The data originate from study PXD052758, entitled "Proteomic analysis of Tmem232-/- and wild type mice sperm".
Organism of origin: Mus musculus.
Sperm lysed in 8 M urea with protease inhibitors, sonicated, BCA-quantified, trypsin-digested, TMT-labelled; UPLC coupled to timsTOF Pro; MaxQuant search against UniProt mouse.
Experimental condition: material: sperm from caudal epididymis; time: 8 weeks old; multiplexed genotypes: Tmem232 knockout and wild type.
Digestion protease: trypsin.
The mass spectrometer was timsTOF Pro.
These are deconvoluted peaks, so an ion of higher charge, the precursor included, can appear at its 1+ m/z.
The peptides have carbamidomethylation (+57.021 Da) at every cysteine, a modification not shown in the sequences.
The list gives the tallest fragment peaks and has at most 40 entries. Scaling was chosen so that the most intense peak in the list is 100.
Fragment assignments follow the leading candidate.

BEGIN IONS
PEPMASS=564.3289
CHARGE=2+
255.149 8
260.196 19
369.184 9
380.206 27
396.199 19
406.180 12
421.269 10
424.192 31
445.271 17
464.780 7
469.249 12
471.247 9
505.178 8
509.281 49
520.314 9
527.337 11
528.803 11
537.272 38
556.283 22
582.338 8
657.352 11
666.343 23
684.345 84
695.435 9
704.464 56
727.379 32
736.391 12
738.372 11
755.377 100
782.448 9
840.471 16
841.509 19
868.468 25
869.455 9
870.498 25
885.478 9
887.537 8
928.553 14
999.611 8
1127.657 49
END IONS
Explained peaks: y2+ at 260.20, y6+ at 704.46, y7++ at 421.27, y8+ at 928.55, y8++ at 464.78, y9+ at 999.61, b5+ at 424.19, b6+ at 537.27, b7+ at 684.35, b8+ at 755.38, b9+ at 868.47, b5-H2O+ at 406.18, b7-H2O+ at 666.34, b8-H2O++ at 369.18, a5+ at 396.20, a6+ at 509.28, a9+ at 840.47, prec+ at 1127.66
Top candidate: AGASHLFALLK
Conf.: near certain
Not ruled out: none in contention
PTMs: none | Precursor error: -5.9 ppm | Explained intensity: 66% | Organism: Mus musculus | Observed mass: 1126.643 Da | Stretches of unproven order: A1-G2, L10-K11